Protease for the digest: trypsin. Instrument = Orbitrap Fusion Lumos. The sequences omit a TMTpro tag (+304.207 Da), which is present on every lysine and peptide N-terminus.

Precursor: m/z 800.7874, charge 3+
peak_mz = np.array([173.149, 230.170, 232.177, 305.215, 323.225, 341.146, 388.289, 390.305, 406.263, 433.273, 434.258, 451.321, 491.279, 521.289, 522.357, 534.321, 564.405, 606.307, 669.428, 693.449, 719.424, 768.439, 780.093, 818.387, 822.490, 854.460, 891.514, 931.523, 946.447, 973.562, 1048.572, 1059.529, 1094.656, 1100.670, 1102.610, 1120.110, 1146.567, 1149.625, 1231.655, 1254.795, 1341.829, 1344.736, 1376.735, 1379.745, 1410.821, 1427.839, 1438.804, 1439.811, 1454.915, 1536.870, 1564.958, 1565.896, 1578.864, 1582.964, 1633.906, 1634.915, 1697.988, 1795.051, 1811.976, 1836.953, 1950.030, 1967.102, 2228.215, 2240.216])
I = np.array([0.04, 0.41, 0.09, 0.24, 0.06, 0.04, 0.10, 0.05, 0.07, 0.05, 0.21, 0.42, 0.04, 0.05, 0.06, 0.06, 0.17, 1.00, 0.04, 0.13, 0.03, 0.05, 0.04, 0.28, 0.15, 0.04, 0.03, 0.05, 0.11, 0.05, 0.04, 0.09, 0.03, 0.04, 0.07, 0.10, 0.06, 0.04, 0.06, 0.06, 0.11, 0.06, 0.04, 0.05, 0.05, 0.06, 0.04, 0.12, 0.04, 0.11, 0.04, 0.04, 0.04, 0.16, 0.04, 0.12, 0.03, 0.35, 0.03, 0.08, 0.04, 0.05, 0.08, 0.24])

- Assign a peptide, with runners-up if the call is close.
  EGDPDQLSKEELK
Est. probability: 99%

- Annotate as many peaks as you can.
  intact tag 305.215
internal PDQ 341.146
a1 406.263
b1 434.258
y1 451.321
b2 491.279
y2 564.405
b3 606.307
y3 693.449
b5 818.387
y4 822.490
b10^2 854.460
b6 946.447
internal PDQLSK 973.562
b7 1059.529
b8 1146.567
y5 1254.795
y6 1341.829
y7 1454.915
y8-H2O 1564.958
b9 1578.864
y8 1582.964
y9 1697.988
y10 1795.051
b11 1836.953
b12 1950.030
y12 1967.102